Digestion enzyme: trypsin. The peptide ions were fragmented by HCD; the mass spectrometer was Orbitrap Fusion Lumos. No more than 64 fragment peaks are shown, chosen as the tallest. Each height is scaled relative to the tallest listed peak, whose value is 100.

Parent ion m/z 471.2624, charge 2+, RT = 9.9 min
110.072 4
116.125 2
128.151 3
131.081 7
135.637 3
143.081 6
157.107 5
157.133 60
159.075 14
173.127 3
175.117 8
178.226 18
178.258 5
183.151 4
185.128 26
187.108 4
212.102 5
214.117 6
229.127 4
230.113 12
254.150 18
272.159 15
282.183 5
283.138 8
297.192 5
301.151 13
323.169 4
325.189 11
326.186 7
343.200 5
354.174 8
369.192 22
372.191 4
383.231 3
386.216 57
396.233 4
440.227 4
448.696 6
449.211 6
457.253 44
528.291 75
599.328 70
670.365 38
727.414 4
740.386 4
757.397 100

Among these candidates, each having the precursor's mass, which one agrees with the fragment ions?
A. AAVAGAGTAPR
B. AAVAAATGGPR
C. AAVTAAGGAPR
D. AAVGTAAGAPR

C, peptide AAVTAAGGAPR. The number of matched b and y ions is 3 for A, 4 for B, 8 for C and 3 for D.

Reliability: high
What each peak is:
ion	m/z
b(2)	143.08
y(1)	175.12
y(5)^2	229.13
internal AVT-H2O	254.15
internal AVT	272.16
internal TAAG	301.15
b(4)-H2O	325.19
y(3)-NH3	326.19
b(4)	343.20
y(5)-NH3	440.23
y(5)	457.25
y(6)	528.29
y(7)	599.33
b(9)	670.37